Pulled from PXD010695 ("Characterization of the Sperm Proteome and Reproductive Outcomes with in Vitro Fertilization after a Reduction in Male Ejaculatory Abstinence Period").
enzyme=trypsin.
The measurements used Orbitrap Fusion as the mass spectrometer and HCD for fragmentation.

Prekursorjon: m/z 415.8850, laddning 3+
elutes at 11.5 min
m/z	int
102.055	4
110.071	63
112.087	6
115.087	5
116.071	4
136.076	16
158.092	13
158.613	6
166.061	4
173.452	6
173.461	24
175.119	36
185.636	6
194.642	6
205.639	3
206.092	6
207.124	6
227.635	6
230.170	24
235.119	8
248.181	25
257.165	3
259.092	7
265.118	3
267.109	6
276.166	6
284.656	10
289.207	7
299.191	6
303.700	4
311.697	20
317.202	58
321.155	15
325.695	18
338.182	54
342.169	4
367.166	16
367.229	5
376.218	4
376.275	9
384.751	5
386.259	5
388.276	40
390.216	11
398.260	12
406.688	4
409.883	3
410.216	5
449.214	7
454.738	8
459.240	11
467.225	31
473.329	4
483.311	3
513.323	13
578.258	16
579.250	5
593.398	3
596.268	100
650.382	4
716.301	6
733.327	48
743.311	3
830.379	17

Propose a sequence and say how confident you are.
[+229.1629]-SVPHEEYR
Estimated probability: 99%

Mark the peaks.
Imm-E at 102.055 | Imm-H at 110.071 | Imm-R-NH3 at 112.087 | Imm-Y at 136.076 | y1-NH3 at 158.092 | y1 at 175.119 | internal-PH-CO at 207.124 | tag ion at 230.170 | internal-PH at 235.119 | internal-EE at 259.092 | internal-HE at 267.109 | a1 at 289.207 | b1 at 317.202 | y2-NH3 at 321.155 | b4^2 at 325.695 | y2 at 338.182 | y5^2 at 367.166 | a2 at 388.276 | b5^2 at 390.216 | b2-H2O at 398.260 | y6-H2O^2 at 406.688 | precursor-H2O^3 at 409.883 | precursor-H2O^3 iso1 at 410.216 | y3-H2O at 449.214 | b6^2 at 454.738 | y3 at 467.225 | b3 at 513.323 | y4-H2O at 578.258 | y4 at 596.268 | b4 at 650.382 | y5-NH3 at 716.301 | y5 at 733.327 | y6 at 830.379

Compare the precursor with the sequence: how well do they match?
The error is -1.7 ppm, given a calculated m/z of 415.8857.